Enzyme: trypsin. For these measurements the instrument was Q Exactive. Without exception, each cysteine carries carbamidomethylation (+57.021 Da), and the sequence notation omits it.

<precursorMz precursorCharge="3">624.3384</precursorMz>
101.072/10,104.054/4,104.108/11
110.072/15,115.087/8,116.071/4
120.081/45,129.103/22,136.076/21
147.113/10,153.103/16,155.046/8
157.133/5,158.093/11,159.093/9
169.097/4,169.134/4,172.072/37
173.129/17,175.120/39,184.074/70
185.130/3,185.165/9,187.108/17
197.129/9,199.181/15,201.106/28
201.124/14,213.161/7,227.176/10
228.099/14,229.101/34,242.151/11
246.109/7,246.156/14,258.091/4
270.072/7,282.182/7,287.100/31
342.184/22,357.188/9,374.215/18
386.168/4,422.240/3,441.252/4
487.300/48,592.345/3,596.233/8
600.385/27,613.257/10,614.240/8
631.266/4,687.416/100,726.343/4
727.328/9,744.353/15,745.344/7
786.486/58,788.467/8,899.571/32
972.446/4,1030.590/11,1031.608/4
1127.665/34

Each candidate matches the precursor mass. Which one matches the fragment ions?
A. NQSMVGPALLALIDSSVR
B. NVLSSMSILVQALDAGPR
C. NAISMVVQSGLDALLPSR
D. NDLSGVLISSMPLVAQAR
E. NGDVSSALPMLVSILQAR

E - NGDVSSALPMLVSILQAR. Matching b and y ions: 1 for A, 1 for B, 1 for C, 3 for D and 15 for E.

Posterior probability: 0.99
Labelled peaks:
y1+: 175.120
y2+: 246.156
y3+: 374.215
y4+: 487.300
y5+: 600.385
y6+: 687.416
y7+: 786.486
y8+: 899.571
y10+: 1127.665
b2+: 172.072
b3+: 287.100
b4+: 386.168
b7+: 631.266
b8+: 744.353
b10+: 972.446
y1-NH3+: 158.093
y3-NH3+: 357.188
b2-NH3+: 155.046
b3-NH3+: 270.072
b7-H2O+: 613.257
b7-NH3+: 614.240
b8-H2O+: 726.343
b8-NH3+: 727.328
internal-AL-CO: 157.133
internal-VS-H2O: 169.097
internal-SI-CO: 173.129
internal-AL: 185.130
internal-LV-CO: 185.165
internal-VS: 187.108
internal-IL-CO: 199.181
internal-PM-CO: 201.106
internal-SI: 201.124
internal-LV: 213.161
internal-IL: 227.176
internal-SSA-H2O: 228.099
internal-PM: 229.101
internal-LQ: 242.151
internal-SSA: 246.109
internal-ALP: 282.182
internal-LPM: 342.184
internal-PMLV: 441.252
immonium Q: 101.072
immonium M: 104.054